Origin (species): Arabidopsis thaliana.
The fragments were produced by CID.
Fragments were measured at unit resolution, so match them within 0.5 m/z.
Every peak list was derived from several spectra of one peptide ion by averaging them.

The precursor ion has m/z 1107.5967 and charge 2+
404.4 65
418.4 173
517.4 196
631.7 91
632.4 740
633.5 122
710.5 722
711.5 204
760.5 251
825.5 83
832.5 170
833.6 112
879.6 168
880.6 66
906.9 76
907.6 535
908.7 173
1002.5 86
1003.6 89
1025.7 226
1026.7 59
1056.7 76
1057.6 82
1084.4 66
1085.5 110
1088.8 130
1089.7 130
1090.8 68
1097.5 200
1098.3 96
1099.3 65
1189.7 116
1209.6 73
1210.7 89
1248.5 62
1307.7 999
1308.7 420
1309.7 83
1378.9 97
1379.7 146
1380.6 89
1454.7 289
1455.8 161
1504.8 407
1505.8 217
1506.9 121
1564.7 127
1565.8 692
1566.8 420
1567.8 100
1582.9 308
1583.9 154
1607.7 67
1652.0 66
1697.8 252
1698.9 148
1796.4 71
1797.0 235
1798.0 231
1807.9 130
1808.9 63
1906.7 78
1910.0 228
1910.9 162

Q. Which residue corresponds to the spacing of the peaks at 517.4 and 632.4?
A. That is a gap of 115.0, so it matches aspartate (D) (residue mass 115.0).

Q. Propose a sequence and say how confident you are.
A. [+304.2054]-LVDQFPGQSIDFFGALR, probability 0.99

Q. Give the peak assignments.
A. 418.4 is b1, 517.4 is b2, 632.4 is b3, 633.5 is b3 isotope, 710.5 is y6, 711.5 is y6 isotope, 760.5 is b4, 825.5 is y7, 879.6 is a5, 907.6 is b5, 908.7 is b5 isotope, 1025.7 is y9, 1026.7 is y9 isotope, 1189.7 is b8, 1210.7 is y11, 1307.7 is y12, 1308.7 is y12 isotope, 1454.7 is y13, 1455.8 is y13 isotope, 1504.8 is b11, 1505.8 is b11 isotope, 1565.8 is y14-NH3, 1566.8 is y14-NH3 isotope, 1582.9 is y14, 1583.9 is y14 isotope, 1652.0 is b12, 1697.8 is y15, 1698.9 is y15 isotope, 1797.0 is y16, 1798.0 is y16 isotope, 1910.0 is b15-NH3, 1910.9 is b15-NH3 isotope

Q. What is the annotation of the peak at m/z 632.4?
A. The ion b3 gives the peak at m/z 632.4; it corresponds to the first 3 residues (LVD), charge 1+.

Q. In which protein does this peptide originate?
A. Ribulose bisphosphate carboxylase/oxygenase activase, chloroplastic (RCA, P10896), residues 333 to 349.

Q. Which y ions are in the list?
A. y6, y7, y9, y11, y12, y13, y14, y15 and y16.